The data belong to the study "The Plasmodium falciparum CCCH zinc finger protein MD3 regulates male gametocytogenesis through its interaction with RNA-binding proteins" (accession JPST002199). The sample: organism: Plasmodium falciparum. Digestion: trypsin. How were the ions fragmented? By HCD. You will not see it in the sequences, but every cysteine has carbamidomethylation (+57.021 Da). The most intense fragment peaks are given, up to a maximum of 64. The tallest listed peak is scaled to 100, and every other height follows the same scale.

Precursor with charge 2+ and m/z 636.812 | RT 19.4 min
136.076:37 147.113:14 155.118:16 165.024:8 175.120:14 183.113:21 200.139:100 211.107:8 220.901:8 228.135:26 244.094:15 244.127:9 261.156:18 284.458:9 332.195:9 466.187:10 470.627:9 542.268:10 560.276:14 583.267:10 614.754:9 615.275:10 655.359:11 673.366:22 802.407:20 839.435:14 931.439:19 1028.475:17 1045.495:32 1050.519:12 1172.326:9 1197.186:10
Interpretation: NLNEELNNANK
Estimated confidence: confident, 99%
Monoisotopic mass: 1271.6106 Da | Bonds covered: 7 of 10 | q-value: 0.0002
Fragment matches: 147.113: y(1), 261.156: y(2), 332.195: y(3), 560.276: y(5), 673.366: y(6), 802.407: y(7), 1045.495: y(9), 228.135: b(2), 244.127: y(2)-NH3, 1028.475: y(9)-NH3, 211.107: b(2)-NH3, 200.139: a(2), 244.094: internal NE